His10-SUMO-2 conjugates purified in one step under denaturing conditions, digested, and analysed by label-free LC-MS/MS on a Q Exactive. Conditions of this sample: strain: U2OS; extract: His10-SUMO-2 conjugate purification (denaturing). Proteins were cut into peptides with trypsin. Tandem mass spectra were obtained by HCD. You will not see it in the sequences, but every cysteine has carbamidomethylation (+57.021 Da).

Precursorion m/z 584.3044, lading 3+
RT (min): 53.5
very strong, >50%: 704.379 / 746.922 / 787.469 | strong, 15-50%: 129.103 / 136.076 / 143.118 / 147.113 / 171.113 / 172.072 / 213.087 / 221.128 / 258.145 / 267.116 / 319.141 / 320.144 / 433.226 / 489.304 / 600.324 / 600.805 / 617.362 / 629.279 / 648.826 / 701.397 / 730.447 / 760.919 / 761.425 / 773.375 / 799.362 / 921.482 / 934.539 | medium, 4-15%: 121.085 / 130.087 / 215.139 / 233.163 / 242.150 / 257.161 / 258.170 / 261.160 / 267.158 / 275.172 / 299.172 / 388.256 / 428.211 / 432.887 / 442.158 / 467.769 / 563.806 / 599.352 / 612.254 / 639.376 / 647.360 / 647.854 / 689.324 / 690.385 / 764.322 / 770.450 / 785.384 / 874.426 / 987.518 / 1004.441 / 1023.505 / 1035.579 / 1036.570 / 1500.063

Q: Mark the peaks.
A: y1 (147.11); y2 (275.17); y3 (388.26); y4 (489.30); y5 (617.36); y6 (730.45); y7 (787.47); y8 (934.54); y8^2 (467.77); y9 (1035.58); b2 (171.11); b3 (299.17); b4 (428.21); y1-H2O (129.10); y1-NH3 (130.09); y2-H2O (257.16); y2-NH3 (258.15); y5-H2O (599.35); y7-NH3 (770.45); b8-H2O (799.36); b10-NH3 (1004.44); a2 (143.12); internal TL (215.14); internal LQ (242.15)

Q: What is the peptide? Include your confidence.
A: VAQENSSTFGLQTLQK
ID confidence: secure, 99%